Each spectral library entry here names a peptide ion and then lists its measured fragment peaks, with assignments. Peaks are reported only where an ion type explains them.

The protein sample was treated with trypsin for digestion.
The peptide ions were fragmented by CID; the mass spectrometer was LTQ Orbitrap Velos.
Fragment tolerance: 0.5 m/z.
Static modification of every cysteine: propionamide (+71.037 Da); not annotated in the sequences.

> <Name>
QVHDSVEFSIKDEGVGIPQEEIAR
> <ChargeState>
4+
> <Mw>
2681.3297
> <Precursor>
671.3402
mz  norm. int.  annotation
421.81  58  y7²⁺
614.57  12  b17³⁺
617.39  7  y5
618.58  3  y5 M+1
835.89  9  b15²⁺
842.49  57  y7
843.53  14  y7 M+1
864.63  87  b16²⁺
912.24  12  b17-H2O²⁺
921.23  100  b17²⁺
Confidence: 0.99

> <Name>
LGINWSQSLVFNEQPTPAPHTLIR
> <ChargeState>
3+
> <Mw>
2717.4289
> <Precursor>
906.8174
mz  norm. int.  annotation
452.92  8  y8²⁺
552.03  14  y10²⁺
736.59  18  y6
744.90  6  b13²⁺
807.50  9  y7
811.21  29  y14²⁺
848.66  6  b15-H2O²⁺
860.79  26  y15²⁺
960.85  25  y17²⁺
1005.43  11  y9
1024.77  19  y18²⁺
1068.36  100  y19²⁺
1098.63  10  b10
1099.65  7  b10 M+1
1102.73  50  y10
1103.70  23  y10 M+1
1152.14  7  y20-H2O²⁺
1161.41  47  y20²⁺
1218.49  52  y21²⁺
1616.85  6  b14
Confidence: 0.99

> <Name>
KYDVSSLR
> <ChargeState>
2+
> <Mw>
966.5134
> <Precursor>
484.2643
mz  norm. int.  annotation
275.09  2  b2-NH3
292.13  3  b2
390.19  2  b3-NH3
407.21  5  b3
462.27  11  y4
463.27  2  y4 M+1
475.53  100  p-H2O²⁺
476.23  13  p-NH3²⁺
561.35  15  y5
562.35  2  y5 M+1
676.38  32  y6
677.38  6  y6 M+1
793.44  1  b7
839.46  48  y7
840.52  14  y7 M+1
Confidence: 0.99